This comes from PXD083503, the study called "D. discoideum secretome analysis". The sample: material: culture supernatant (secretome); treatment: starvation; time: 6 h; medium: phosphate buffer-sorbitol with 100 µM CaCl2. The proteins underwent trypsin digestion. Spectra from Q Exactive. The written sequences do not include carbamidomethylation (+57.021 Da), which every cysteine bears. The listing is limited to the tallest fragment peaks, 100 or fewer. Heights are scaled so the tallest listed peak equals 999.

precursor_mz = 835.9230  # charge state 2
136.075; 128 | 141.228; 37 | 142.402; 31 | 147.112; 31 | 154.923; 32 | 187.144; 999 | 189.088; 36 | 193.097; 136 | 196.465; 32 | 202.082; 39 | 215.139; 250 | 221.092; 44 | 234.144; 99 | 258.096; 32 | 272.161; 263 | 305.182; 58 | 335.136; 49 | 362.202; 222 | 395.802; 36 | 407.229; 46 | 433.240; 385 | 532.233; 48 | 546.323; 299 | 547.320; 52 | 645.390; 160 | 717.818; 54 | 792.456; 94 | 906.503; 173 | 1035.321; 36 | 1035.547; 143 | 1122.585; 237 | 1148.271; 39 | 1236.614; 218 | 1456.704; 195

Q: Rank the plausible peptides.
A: TIGYNSENFVIAGASK
How sure: very strong
Other possibilities: none in contention

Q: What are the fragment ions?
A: 136.075 immonium Y; 147.112 y1; 187.144 a2; 193.097 int GY-CO; 202.082 int NS; 215.139 b2; 221.092 int GY; 234.144 y2; 272.161 b3; 305.182 y3; 335.136 int GYN; 362.202 y4; 433.240 y5; 532.233 b5-NH3; 546.323 y6; 645.390 y7; 792.456 y8; 906.503 y9; 1035.547 y10; 1122.585 y11; 1236.614 y12; 1456.704 y14

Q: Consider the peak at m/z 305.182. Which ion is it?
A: Peak at m/z 305.182, assigned y3: the last 3 residues (ASK), charge 1+.

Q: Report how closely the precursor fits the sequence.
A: Against the calculated m/z of 835.9229, the error is +0.2 ppm.